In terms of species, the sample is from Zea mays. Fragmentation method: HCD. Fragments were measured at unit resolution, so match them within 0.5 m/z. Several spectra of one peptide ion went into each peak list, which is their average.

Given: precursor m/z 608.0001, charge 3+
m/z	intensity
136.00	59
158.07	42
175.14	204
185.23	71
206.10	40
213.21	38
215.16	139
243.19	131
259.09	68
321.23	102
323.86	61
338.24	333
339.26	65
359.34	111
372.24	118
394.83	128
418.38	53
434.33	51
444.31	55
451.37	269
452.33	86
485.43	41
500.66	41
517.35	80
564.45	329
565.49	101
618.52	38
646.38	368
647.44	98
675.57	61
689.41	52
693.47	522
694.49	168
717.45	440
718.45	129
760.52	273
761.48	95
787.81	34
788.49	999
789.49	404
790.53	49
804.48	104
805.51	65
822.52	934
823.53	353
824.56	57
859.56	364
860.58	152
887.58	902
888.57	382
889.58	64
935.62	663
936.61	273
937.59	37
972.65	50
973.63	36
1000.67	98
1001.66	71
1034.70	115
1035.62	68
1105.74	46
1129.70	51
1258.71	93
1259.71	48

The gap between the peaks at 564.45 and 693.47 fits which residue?
Spacing 129.02 -> glutamate (E), residue mass 129.04.

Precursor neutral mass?
The m/z less the proton mass (1.00728), all multiplied by 3, is 1820.978 Da.

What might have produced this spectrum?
{"RNFVEAAVIEEILYR": "near certain"}

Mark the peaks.
b(7)	788.49
y(6)	822.52
b(8)	887.58
y(7)	935.62
y(5)	693.47
b(6)	717.45
b(7) M+1	789.49
b(8) M+1	888.57
b(5)	646.38
y(6) M+1	823.53
y(2)	338.24
y(4)	564.45
y(7) M+1	936.61
a(7)	760.52
y(3)	451.37
y(1)	175.14
y(5) M+1	694.49
a(2)	243.19
b(6) M+1	718.45
b(7)²⁺	394.83
y(8)	1034.70
b(6)²⁺	359.34
y(6)-H2O	804.48
y(2)-NH3	321.23
b(9)	1000.67
b(5) M+1	647.44
b(11)	1258.71
y(3) M+1	452.33
b(4)	517.35
b(9) M+1	1001.66
y(8) M+1	1035.62
b(5)²⁺	323.86
b(8)²⁺	444.31
b(3)	418.38
a(6)	689.41
b(10)	1129.70
y(3)-NH3	434.33
b(11) M+1	1259.71
y(9)	1105.74
y(1)-NH3	158.07

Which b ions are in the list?
b3, b4, b5, b6, b7, b8, b9, b10 and b11.

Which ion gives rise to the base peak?
m/z 788.49, ion b(7), the first 7 residues (RNFVEAA), charge 1+.